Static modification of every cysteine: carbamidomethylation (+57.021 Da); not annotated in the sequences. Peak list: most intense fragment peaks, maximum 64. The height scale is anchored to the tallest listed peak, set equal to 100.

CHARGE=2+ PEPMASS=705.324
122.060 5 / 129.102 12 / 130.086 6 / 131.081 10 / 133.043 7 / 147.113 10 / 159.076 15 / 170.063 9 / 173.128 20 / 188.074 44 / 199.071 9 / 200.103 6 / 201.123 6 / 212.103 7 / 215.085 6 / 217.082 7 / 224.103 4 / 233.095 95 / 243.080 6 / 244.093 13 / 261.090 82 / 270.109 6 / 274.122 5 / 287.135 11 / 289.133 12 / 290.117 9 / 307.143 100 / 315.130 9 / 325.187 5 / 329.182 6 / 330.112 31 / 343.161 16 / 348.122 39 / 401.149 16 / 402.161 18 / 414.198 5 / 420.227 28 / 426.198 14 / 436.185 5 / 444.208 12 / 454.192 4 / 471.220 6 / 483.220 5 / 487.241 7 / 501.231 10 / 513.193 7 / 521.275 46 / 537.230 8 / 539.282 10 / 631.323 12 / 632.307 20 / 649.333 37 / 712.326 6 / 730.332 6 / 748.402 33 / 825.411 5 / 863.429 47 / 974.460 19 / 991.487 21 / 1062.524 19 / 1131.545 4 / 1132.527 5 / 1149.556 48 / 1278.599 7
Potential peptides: {"MESAQDVQTICK": 0.99}
From protein: Acrosomal protein KIAA1210 (KIAA1210, Q9ULL0)
Organism: Homo sapiens
Measured neutral mass: 1408.633 Da
Residues whose order the peaks leave open: none
Labelled peaks: y1-H2O 129.102 | y1-NH3 130.086 | SA-CO internal 131.081 | Imm-C(cam) 133.043 | y1 147.113 | SA internal 159.076 | ES-H2O internal 199.071 | AQ internal 200.103 | ES internal 217.082 | a2 233.095 | b2-H2O 243.080 | QD internal 244.093 | b2 261.090 | IC internal 274.122 | SAQ internal 287.135 | y2-H2O 289.133 | y2-NH3 290.117 | y2 307.143 | AQD internal 315.130 | VQT internal 329.182 | b3-H2O 330.112 | QDV internal 343.161 | b3 348.122 | b4-H2O 401.149 | SAQD internal 402.161 | AQDV internal 414.198 | y3 420.227 | DVQT internal 444.208 | QDVQ internal 471.220 | y8-H2O++ 487.241 | y4 521.275 | y5-H2O 631.323 | y5-NH3 632.307 | y5 649.333 | y6 748.402 | y7 863.429 | y8-NH3 974.460 | y8 991.487 | y9 1062.524 | y10-H2O 1131.545 | y10-NH3 1132.527 | y10 1149.556 | y11 1278.599

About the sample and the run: The sample originates from Homo sapiens. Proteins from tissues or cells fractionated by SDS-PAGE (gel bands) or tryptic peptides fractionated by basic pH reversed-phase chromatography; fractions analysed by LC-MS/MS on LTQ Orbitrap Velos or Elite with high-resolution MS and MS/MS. Recorded for this sample: clinical group: histologically normal; time: adult; material: testis; extract: basic reversed-phase peptide fractionation; method: basic reversed-phase fractionation, LTQ Orbitrap Elite; fraction: 17. Proteins were proteolysed with trypsin. Fragmentation was carried out by HCD.